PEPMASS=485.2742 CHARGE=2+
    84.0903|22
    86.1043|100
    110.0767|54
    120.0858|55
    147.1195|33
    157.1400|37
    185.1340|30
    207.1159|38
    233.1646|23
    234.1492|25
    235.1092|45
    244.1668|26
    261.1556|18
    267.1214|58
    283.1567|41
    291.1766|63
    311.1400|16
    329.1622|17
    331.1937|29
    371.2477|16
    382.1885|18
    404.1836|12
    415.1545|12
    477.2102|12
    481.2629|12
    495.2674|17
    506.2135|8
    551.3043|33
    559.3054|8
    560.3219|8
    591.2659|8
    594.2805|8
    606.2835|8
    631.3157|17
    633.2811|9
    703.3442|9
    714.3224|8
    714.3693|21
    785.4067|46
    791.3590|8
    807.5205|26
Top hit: ALAYFIGSK
Reliability: 99%
Modifications: none; Matched intensity: 22%; Precursor neutral mass: 968.534 Da; Order not shown by the fragments: A1-L2, F5-I6, S8-K9
Fragment assignments:
185.13,b2
234.15,y2
291.18,y3
495.27,internal-LAYF
551.30,y5
714.37,y6
785.41,y7

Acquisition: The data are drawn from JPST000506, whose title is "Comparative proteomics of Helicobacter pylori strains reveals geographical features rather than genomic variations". The sample: organism: Helicobacter pylori. Proteins were proteolysed with trypsin.